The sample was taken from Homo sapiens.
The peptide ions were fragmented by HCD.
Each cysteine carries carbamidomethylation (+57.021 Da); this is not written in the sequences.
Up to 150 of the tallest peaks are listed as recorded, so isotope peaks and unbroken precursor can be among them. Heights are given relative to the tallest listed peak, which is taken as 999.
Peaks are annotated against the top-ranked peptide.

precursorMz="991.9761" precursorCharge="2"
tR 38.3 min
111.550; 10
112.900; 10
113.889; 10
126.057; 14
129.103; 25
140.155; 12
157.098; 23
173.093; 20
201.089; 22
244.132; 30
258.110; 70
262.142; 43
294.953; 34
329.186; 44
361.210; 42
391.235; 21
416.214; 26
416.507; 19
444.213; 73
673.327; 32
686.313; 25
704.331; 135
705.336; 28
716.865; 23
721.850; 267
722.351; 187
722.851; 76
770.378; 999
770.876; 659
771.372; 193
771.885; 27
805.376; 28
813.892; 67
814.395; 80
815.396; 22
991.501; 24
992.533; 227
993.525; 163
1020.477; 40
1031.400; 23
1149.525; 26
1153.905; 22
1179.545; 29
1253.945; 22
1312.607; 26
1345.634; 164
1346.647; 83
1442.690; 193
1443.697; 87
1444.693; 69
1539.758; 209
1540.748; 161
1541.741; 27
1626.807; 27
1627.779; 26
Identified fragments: y(2) +DK (262.142), y(3) +V (361.210), y(6) +PMD (704.331), y(7) +T (805.376), y(9) +SQ (1020.477), y(10) +E (1149.525), y(12) +PV (1345.634), y(12)^2 (673.327), y(13) +P (1442.690), y(13)^2 (721.850), y(14) +P (1539.758), y(14)^2 (770.378), y(15) +S (1626.807), y(15)^2 (813.892), b(2) +AE (201.089), b(3) +G (258.110), b(5) +VS (444.213), y(1)-18 (129.103), y(2)-18 (244.132), y(6)-18 (686.313), a(2) (173.093), a(5) (416.214), internal-GV (157.098), internal-PPPV (391.235), y(6) isotope (705.336), y(13)^2 isotope (722.351), y(13)^2 2nd isotope (722.851), y(14)^2 isotope (770.876), y(14)^2 2nd isotope (771.372), y(15)^2 isotope (814.395), y(12) isotope (1346.647), y(13) isotope (1443.697), y(13) 2nd isotope (1444.693)
Leading candidate: AEGVSPPPVESQTPMDVDK
Reliability: very high
Modified residues: none | Precursor mass error: +3.7 ppm | Backbone bonds with an ion: 12 of 18 | Source protein: Homeobox protein PKNOX1 (PKNOX1, P55347) | Protein positions: 37-55 | Precursor neutral mass: 1981.938 Da